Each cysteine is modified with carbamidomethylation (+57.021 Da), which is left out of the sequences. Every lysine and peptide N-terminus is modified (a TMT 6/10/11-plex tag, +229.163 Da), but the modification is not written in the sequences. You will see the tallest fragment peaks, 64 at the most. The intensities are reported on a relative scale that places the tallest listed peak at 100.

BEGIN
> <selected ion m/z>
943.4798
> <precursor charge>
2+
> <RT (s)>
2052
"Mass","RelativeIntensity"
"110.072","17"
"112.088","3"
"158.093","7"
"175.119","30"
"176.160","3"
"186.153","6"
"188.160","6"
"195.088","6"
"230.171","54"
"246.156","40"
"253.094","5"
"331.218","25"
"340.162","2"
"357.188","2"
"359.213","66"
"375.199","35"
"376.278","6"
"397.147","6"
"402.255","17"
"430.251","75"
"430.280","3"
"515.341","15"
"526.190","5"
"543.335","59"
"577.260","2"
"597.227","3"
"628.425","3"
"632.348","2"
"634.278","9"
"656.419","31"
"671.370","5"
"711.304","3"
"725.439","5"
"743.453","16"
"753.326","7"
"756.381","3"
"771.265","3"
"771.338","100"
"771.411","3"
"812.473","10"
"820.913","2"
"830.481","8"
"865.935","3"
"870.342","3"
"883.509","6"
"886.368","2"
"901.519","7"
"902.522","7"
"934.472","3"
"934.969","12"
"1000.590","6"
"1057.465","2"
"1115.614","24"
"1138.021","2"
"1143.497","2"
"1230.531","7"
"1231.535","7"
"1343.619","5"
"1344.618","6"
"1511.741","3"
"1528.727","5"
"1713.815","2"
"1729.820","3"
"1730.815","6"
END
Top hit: EALLSSAVDHGSDEAR, probability 99%
Formula: C75[13C]4H129N22[15N]O30
Share of listed intensity explained: 91%
Backbone bonds with an ion: 14 of 15
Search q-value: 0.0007
Assignments: imm. H = 110.072, imm. R-NH3 = 112.088, y1-NH3 = 158.093, y1 = 175.119, internal HG = 195.088, cleaved tag = 230.171, y2 = 246.156, internal DH = 253.094, a1 = 331.218, y3-H2O = 357.188, b1 = 359.213, y3 = 375.199, internal DHGS = 397.147, a2 = 402.255, b2 = 430.251, a3 = 515.341, b3 = 543.335, y5 = 577.260, a4 = 628.425, y6 = 634.278, b4 = 656.419, b5-H2O = 725.439, b5 = 743.453, y7-H2O = 753.326, b13^2 = 756.381, y7 = 771.338, b6-H2O = 812.473, b6 = 830.481, b7-H2O = 883.509, y8 = 886.368, b7 = 901.519, b7 isotope = 902.522, prec-H2O^2 = 934.472, prec-NH3^2 = 934.969, b8 = 1000.590, b9 = 1115.614, y11 = 1143.497, y12 = 1230.531, y12 isotope = 1231.535, y13 = 1343.619, y13 isotope = 1344.618, b13 = 1511.741

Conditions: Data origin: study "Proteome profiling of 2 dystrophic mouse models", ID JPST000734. The sample analysed here came from Mus musculus. Sample conditions: strain: C57BL/6 background; material: tibialis anterior muscle; health: mixed: healthy and Duchenne muscular dystrophy models; multiplexed genotypes: wild type, mdx, mdx52 (3 mice each); fraction: IEF fraction 29. The protease used was trypsin. MS2 spectra: HCD, acquired on Q Exactive.